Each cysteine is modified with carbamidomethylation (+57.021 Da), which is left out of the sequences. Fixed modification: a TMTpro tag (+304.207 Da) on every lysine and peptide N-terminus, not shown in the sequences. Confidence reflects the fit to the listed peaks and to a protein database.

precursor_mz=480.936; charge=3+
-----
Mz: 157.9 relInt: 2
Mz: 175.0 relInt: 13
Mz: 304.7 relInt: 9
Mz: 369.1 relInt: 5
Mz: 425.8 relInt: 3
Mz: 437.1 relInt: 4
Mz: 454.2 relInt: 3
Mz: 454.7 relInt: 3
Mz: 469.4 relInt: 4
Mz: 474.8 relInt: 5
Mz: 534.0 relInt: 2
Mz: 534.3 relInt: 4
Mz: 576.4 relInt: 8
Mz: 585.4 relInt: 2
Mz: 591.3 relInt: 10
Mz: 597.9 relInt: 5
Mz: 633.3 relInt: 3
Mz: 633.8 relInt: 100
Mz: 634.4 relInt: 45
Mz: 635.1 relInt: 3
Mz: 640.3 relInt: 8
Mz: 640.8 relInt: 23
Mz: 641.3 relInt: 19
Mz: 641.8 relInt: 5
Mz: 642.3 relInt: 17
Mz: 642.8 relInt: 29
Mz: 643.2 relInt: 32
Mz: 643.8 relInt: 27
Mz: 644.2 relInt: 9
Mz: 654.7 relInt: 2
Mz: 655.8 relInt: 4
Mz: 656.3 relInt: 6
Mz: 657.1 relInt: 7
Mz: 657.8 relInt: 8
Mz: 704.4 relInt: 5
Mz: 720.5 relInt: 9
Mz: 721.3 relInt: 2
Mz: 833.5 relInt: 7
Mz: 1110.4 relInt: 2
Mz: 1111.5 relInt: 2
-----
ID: FRELGPFDR [0.99]
Calculated mass: 1439.7846 Da
Observed mass: 1439.786 Da
Stretches of unproven order: F1-R2
Ion assignments: y1 175.0; b2^2 304.7; b3^2 369.1; b4^2 425.8; y3 437.1; b5^2 454.2; y4 534.3; b7^2 576.4; y5 591.3; b8^2 633.8; y6 704.4; b3-NH3 720.5; b3-NH3 isotope 721.3; y7 833.5

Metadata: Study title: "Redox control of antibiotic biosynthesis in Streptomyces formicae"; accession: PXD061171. The sample comes from Streptomyces formicae. The sample: material: whole-cell biomass; medium: SFM agar; time: 5 days growth. Enzymatic digestion was performed using trypsin. Precursors were fragmented using CID; instrument: Orbitrap Eclipse. Fragment tolerance: 0.5 m/z.